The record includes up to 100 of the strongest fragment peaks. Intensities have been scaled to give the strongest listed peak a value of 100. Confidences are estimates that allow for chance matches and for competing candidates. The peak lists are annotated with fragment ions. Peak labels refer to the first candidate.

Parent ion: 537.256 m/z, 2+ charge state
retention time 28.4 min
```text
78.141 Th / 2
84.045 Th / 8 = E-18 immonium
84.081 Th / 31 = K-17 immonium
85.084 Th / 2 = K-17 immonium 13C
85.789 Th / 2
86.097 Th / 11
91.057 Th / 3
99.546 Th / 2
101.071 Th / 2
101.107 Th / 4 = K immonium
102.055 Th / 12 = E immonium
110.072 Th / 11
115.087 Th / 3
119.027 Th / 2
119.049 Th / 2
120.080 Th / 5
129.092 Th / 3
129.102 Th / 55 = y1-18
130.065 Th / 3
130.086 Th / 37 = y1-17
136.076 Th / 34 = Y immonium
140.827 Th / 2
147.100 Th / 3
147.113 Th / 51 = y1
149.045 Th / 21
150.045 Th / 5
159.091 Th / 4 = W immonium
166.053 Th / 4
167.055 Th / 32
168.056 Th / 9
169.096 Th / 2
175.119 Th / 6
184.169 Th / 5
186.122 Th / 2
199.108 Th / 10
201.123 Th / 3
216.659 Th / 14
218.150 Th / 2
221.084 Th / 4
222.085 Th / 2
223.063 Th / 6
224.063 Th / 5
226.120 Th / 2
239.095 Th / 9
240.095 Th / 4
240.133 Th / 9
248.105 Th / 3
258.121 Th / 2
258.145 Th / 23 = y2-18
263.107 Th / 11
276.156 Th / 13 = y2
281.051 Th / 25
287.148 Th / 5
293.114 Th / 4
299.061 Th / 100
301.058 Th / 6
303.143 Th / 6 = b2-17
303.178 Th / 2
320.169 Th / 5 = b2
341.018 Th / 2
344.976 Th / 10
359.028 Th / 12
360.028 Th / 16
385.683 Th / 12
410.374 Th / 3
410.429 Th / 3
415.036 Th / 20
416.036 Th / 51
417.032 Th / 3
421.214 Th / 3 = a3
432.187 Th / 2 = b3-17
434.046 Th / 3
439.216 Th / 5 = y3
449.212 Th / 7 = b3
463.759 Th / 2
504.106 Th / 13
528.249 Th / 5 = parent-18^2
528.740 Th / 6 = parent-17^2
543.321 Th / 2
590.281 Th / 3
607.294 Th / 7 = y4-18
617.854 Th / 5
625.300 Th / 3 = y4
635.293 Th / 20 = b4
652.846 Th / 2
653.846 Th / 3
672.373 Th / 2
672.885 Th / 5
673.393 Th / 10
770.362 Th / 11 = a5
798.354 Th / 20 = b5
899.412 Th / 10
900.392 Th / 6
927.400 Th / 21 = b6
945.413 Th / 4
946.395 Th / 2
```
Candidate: YREWYEK
Estimated confidence: high
Other candidates: none found
Mods: none
Formula: C51H68N12O14
Theoretical neutral mass: 1072.4978 Da
Organism: Mus musculus
Measured neutral mass: 1072.497 Da
Residues the ladder does not order: Y1-R2

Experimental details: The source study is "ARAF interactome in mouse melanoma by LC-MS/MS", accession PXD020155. The sample is from Mus musculus. The sample: strain: NRAS-mutated mouse melanoma cells; material: cultured melanoma cells; medium: HAM F-12 with 10% fetal bovine serum; extract: anti-ARAF immunoprecipitation, on-bead tryptic digest. Protease for the digest: trypsin. The peptide ions were fragmented by HCD; the mass spectrometer was Q Exactive HF-X.